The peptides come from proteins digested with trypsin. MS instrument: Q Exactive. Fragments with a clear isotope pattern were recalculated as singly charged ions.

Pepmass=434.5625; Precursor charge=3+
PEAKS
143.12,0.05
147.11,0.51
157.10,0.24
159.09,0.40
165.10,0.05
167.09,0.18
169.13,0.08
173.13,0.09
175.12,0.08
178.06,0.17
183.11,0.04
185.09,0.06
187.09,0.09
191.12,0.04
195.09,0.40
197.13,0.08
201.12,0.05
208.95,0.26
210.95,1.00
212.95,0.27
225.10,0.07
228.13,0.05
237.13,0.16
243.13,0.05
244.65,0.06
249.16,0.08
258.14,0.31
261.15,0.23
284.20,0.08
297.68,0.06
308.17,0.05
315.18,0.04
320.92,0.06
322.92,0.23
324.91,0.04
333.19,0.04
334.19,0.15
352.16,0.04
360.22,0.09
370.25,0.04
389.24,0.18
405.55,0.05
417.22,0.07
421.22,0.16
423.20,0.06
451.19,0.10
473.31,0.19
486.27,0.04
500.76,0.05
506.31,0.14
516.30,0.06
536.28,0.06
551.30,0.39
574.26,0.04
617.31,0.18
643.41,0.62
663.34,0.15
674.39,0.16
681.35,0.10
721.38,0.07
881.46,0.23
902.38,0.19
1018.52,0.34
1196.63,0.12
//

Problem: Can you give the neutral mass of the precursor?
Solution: Using (m/z − 1.00728) × 3, the mass is 1300.666 Da.

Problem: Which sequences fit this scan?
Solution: SPVHSLEYIEK (secure)

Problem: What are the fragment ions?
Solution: 147.11 = y1 +K, 389.24 = y3 +IE, 681.35 = y5 +EY, 881.46 = y7 +SL, 1018.52 = y8 +H, 405.55 = y10(3+) +PV, 185.09 = b2 +SP, 421.22 = b4 +VH, 258.14 = y2-18, 663.34 = y5-18, 500.76 = y8-18(2+), 1196.63 = y10-18, 157.10 = a2, 334.19 = internal PVH